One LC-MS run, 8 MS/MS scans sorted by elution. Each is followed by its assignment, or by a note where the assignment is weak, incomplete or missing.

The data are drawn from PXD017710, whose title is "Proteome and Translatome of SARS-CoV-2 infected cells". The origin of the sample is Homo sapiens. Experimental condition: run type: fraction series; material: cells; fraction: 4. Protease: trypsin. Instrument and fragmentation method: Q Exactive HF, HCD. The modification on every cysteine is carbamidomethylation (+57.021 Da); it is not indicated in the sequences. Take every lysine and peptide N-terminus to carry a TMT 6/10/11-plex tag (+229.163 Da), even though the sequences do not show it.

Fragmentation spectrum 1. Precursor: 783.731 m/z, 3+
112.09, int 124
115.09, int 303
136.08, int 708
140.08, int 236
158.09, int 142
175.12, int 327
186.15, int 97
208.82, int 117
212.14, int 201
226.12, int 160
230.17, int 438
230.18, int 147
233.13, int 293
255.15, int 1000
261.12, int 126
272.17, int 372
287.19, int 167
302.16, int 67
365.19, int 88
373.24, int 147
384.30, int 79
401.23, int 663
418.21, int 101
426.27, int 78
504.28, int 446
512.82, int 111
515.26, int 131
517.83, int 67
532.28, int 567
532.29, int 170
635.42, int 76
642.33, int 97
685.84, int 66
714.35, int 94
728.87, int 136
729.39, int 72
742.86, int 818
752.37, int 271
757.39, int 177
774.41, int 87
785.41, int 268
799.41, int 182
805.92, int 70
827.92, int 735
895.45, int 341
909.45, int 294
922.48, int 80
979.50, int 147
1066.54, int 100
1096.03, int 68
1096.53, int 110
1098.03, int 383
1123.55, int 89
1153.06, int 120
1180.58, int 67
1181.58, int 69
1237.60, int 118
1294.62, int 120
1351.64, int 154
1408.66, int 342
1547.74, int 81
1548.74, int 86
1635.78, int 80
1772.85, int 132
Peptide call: GNMPQR(+28.03)GGGGGGSGGIGYPYPR, probability 85%
PTMs: dimethylation on R6; Matched intensity: 74%; Order taken from the database: P4-Q5, P19-Y20
Ion assignments:
112.09  imm R-NH3
136.08  imm Y
158.09  y1-NH3
175.12  y1
226.12  int PQ
230.17  tag ion
233.13  int YP-CO
255.15  y2-NH3
261.12  int YP
272.17  y2
287.19  b1
373.24  a2
401.23  b2
418.21  y3-NH3
504.28  a3
515.26  y4-NH3
532.28  b3
532.29  y4
642.33  b12++
685.84  b13++
714.35  b14++
729.39  a5
742.86  b15++
752.37  y6
757.39  b5
799.41  b16++
827.92  b17++
909.45  b18++
922.48  y8
979.50  y9
1066.54  y10
1123.55  y11
1180.58  y12
1181.58  y12 iso1
1237.60  y13
1294.62  y14
1351.64  y15
1408.66  y16

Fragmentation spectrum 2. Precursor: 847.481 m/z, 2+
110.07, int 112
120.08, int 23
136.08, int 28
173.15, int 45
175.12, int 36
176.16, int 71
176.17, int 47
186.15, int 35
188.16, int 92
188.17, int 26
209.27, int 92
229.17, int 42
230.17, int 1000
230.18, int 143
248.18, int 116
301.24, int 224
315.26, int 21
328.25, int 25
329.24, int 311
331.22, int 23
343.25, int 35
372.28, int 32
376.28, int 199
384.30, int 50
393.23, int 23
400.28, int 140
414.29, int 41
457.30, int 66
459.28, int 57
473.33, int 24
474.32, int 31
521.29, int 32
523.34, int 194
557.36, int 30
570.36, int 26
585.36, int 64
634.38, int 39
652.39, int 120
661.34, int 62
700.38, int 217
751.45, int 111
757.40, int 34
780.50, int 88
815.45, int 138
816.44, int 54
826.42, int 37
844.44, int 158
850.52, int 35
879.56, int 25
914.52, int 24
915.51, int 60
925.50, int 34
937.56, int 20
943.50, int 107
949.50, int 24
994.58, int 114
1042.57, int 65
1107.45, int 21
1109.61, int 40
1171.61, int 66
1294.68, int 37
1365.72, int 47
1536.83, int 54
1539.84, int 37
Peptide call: VAGQDGSVVQ(+0.98)FK, probability 99%
PTMs: deamidation on Q10; Matched intensity: 68%; Order taken from the database: none
Ion assignments:
120.08  imm F
230.17  tag ion
301.24  a1
329.24  b1
372.28  a2
376.28  y1
400.28  b2
457.30  b3
523.34  y2
557.36  a4
585.36  b4
634.38  y3-H2O
652.39  y3
700.38  b5
751.45  y4
757.40  b6
816.44  a7
826.42  b7-H2O
844.44  b7
850.52  y5
915.51  a8
925.50  b8-H2O
937.56  y6
943.50  b8
994.58  y7
1042.57  b9
1109.61  y8
1171.61  b10
1294.68  y10
1365.72  y11

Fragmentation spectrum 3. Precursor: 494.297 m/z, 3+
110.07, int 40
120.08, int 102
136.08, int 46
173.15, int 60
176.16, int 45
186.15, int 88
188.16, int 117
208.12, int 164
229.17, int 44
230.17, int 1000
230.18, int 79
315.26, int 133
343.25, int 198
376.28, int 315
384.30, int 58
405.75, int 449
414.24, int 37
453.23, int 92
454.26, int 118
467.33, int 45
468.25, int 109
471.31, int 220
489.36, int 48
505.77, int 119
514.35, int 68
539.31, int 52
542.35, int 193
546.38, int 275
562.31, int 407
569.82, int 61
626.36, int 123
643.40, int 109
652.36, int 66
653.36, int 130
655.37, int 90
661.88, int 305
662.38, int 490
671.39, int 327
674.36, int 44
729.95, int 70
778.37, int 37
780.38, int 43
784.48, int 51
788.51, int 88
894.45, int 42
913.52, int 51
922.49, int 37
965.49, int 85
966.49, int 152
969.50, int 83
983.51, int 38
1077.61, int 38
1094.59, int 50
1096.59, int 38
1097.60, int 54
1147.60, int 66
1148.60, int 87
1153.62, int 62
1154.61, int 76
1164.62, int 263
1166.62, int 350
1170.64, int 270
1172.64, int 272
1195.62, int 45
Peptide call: LQAEIEGLK plus a sodium ion in place of a proton (+21.982 Da), site not determined, probability 90%
Ion assignments:
230.17  tag ion
315.26  a1
343.25  b1
376.28  y1
405.75  y5++
471.31  b2
489.36  y2
514.35  a3
542.35  b3
546.38  y3
569.82  y8++
643.40  a4
671.39  b4
784.48  b5

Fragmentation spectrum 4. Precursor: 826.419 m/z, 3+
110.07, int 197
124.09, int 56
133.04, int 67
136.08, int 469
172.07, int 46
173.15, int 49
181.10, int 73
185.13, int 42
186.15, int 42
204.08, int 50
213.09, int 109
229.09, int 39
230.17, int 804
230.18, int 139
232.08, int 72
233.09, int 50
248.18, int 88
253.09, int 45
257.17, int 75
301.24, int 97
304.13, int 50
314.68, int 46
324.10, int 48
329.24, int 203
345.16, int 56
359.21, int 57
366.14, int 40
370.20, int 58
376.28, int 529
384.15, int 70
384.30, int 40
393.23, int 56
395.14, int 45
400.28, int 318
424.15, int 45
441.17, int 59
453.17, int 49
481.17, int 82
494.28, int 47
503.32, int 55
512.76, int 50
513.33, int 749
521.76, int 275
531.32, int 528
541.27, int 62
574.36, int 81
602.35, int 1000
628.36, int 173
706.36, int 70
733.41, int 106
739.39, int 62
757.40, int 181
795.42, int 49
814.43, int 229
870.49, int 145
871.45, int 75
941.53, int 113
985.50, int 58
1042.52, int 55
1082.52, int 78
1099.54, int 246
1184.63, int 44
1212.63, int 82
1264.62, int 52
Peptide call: VAMAPDGNGGLYCALEDHK with an M+1 precursor, probability 99%
PTMs: only the fixed ones; Matched intensity: 83%; Order taken from the database: P5-D6, Y12-C13
Ion assignments:
110.07  imm H
133.04  imm C(cam)
136.08  imm Y
172.07  int GN
185.13  int AL
204.08  int CA-CO
213.09  int PD
229.09  int GNG
230.17  tag ion
232.08  int CA
253.09  int DH
257.17  y2++
301.24  a1
314.68  y3++
324.10  int YC
329.24  b1
345.16  int CAL
370.20  y4-H2O++
376.28  y1
384.15  int PDGN
395.14  int YCA
400.28  b2
441.17  int PDGNG
503.32  a3
513.33  y2
531.32  b3
574.36  a4
602.35  b4
628.36  y3
739.39  y4-H2O
757.40  y4
814.43  b6
870.49  y5
871.45  b7
941.53  y6
985.50  b8
1042.52  b9
1082.52  b10-NH3
1099.54  b10
1184.63  a11
1212.63  b11
1264.62  y8

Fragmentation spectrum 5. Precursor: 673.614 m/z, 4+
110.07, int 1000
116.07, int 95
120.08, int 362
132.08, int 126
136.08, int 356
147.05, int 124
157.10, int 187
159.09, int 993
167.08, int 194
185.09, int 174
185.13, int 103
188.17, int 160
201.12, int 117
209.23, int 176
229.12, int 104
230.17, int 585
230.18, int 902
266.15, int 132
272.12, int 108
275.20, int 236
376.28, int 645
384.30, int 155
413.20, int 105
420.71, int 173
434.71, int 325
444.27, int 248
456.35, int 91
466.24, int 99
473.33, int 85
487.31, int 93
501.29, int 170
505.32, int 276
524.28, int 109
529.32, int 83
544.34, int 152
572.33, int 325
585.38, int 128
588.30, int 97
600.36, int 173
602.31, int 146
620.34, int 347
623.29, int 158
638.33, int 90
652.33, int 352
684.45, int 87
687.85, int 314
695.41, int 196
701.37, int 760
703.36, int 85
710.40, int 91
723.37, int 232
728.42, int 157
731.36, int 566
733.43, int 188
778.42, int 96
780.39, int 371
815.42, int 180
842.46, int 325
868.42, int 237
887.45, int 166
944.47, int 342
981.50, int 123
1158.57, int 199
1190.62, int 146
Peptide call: QREEFQQQAANLTAIIDEK with an M+1 precursor, probability 65%; QREEFQQQAAN(+0.98)LTAIIDEK, probability 25%
Ion assignments for the first candidate:
120.08  imm F
230.17  tag ion
376.28  y1
487.31  y2-H2O
501.29  y7-NH3++
505.32  y2
524.28  b6++
588.30  b7++
620.34  y3
652.33  b8++
687.85  b9++
723.37  b10++
733.43  y4
778.42  y18+++
780.39  b11++
887.45  b13++
1158.57  b7-NH3

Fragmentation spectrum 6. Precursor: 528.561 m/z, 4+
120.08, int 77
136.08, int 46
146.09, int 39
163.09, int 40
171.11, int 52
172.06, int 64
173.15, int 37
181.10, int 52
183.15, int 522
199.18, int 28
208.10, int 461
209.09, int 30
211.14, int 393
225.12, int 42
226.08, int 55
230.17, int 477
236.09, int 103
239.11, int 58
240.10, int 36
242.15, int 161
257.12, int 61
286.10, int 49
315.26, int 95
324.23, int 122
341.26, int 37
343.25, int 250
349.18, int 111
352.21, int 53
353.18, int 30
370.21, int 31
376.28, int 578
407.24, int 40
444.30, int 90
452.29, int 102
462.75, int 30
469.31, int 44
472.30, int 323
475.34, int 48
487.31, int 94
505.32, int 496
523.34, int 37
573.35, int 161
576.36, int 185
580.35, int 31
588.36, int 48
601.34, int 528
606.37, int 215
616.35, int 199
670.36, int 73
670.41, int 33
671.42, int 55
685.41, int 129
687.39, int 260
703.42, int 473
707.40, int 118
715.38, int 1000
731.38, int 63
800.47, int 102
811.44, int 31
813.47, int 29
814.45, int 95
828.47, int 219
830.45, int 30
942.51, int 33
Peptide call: LEENLPILQQPTEK with an M+1 precursor, probability 99%
PTMs: only the fixed ones; Matched intensity: 75%; Order taken from the database: P6-Q10
Ion assignments:
183.15  int LP-CO
211.14  int LP
230.17  tag ion
242.15  int LQ
257.12  int QQ
315.26  a1
324.23  int LPI
343.25  b1
352.21  y4++
370.21  int LQQ
376.28  y1
407.24  y5-H2O++
444.30  a2
452.29  int PILQ
472.30  b2
487.31  y2-H2O
505.32  y2
573.35  a3
580.35  int PILQQ
588.36  y3-H2O
601.34  b3
606.37  y3
685.41  y4-H2O
687.39  a4
703.42  y4
715.38  b4
800.47  a5
811.44  b5-NH3
813.47  y5-H2O
814.45  y5-NH3
828.47  b5
942.51  y6-NH3

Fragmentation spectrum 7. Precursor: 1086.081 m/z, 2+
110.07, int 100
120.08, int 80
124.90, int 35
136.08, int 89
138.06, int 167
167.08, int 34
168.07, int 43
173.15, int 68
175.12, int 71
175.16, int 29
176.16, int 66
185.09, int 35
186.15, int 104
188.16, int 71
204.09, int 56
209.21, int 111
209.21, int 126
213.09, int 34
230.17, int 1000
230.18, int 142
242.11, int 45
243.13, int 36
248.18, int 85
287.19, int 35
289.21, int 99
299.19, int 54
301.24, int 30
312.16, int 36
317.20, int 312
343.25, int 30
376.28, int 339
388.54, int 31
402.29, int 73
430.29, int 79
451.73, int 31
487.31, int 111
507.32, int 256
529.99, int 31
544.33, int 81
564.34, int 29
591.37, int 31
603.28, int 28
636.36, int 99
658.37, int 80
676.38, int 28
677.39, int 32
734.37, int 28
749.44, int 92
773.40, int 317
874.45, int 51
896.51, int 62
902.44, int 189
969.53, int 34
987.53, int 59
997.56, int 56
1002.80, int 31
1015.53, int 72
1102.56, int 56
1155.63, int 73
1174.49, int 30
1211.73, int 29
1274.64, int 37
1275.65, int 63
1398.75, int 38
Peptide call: SLGGNDELSATFLEMK with an M+1 precursor, probability 99%
PTMs: only the fixed ones; Matched intensity: 64%; Order taken from the database: none
Ion assignments:
120.08  imm F
230.17  tag ion
243.13  int EL
289.21  a1
317.20  b1
376.28  y1
402.29  a2
430.29  b2
487.31  b3
507.32  y2
544.33  b4
636.36  y3
658.37  b5
749.44  y4
773.40  b6
874.45  a7
896.51  y5
902.44  b7
987.53  a8
997.56  y6
1015.53  b8
1102.56  b9
1155.63  y8
1274.64  b11
1275.65  b11 iso1

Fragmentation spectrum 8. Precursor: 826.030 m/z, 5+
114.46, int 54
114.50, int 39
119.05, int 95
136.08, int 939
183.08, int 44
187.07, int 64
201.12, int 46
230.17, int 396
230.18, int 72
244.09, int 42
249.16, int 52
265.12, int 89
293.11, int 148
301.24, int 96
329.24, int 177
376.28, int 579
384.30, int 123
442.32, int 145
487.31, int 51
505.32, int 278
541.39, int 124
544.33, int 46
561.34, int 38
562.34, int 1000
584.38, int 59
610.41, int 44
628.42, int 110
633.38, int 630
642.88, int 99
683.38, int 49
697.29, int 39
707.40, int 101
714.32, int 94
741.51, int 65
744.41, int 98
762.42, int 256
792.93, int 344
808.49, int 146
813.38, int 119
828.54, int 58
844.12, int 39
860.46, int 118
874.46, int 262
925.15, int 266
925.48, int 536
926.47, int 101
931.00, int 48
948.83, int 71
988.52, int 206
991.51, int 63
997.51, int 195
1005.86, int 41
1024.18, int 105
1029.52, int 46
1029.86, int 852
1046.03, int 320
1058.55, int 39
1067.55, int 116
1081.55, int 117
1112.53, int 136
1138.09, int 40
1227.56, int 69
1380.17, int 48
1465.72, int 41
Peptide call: VLVSLSAGGRDEGNYLDDALVRQDAQDLYEAGEK with an M+1 precursor, probability 98%
PTMs: only the fixed ones; Matched intensity: 82%; Order taken from the database: A7-D11, G13-N14, V21-R22, Q23-D24
Ion assignments:
136.08  imm Y
187.07  int EG
201.12  int SL
230.17  tag ion
244.09  int QD
265.12  int YE-CO
293.11  int YE
301.24  a1
329.24  b1
376.28  y1
442.32  b2
487.31  y2-H2O
505.32  y2
541.39  b3
544.33  y3-H2O
562.34  y3
610.41  b4-H2O
628.42  b4
633.38  y4
642.88  b11++
707.40  b12++
741.51  b5
744.41  y5-H2O
762.42  y5
792.93  b14++
828.54  b6
844.12  b22+++
874.46  b15++
925.15  b24+++
925.48  y6
931.00  b16++
948.83  b25+++
988.52  b17++
991.51  b26+++
1029.86  b27+++
1046.03  b18++
1067.55  b28+++
1081.55  b19++
1138.09  b20++